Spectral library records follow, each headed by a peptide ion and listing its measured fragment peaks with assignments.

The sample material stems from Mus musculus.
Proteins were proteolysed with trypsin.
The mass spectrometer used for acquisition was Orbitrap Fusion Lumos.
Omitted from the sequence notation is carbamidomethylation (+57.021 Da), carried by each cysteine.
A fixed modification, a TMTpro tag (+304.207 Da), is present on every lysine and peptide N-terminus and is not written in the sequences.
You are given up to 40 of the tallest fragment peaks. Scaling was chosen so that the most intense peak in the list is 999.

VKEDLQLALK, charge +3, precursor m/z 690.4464
101.071 180 immonium Q
110.072 735
120.081 294
136.077 126
175.121 133
230.171 759
305.216 479 tag ion
388.290 193
404.284 221 b1
406.265 143
418.300 474
451.321 999 y1
517.371 254
540.836 581 b4++
564.408 385 y2
597.374 233 b5++
598.390 353
604.405 195
607.324 157
635.446 264 y3
647.408 371
649.348 275
661.407 453 b6++
717.951 252 b7++
718.447 467
745.458 333
748.534 196 y4
750.405 134
753.467 227 b8++
778.398 256
789.475 119
847.442 140
892.436 902
925.536 227
957.608 186
1166.692 158
1167.664 139
1224.640 130
1225.671 134
1350.805 125
Chance of being right: 99%